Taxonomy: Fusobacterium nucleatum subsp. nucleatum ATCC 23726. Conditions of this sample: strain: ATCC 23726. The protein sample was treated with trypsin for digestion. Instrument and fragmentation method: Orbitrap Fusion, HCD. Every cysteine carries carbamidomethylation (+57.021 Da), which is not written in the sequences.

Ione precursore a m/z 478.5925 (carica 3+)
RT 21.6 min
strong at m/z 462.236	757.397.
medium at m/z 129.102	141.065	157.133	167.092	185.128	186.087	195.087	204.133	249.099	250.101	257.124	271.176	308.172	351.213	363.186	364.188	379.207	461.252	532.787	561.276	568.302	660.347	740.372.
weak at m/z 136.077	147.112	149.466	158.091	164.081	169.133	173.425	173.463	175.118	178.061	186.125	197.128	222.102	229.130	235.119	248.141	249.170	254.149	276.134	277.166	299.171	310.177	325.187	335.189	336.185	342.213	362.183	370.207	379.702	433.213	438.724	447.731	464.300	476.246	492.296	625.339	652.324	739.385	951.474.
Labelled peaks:
m/z 175.118: y1 +R
m/z 433.213: y4 +SGN
m/z 561.276: y6 +GA
m/z 660.347: y7 +V
m/z 757.397: y8 +P
m/z 379.207: y8++
m/z 447.731: y9++ +H
m/z 951.474: y10 +G
m/z 476.246: y10++
m/z 532.787: y11++ +L
m/z 568.302: y12++ +A
m/z 186.087: b3 +GGA
m/z 299.171: b4 +I
m/z 370.207: b5 +A
m/z 739.385: y8-H2O
m/z 740.372: y8-NH3
m/z 438.724: y9-H2O++
m/z 158.091: a3
m/z 271.176: a4
m/z 342.213: a5
m/z 157.133: internal AI-CO
m/z 167.092: internal GH-CO
m/z 169.133: internal PV-CO
m/z 185.128: internal AI
m/z 195.087: internal GH
m/z 197.128: internal PV
m/z 235.119: internal HP
m/z 254.149: internal PVG
m/z 308.172: internal LGH
m/z 325.187: internal PVGA
ID: GGAIALGHPVGASGNR (99%)
Formula: C60H100N22O19 | Error: +1.5 ppm | Bonds covered: 10 of 15 | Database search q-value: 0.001 | Species: Fusobacterium nucleatum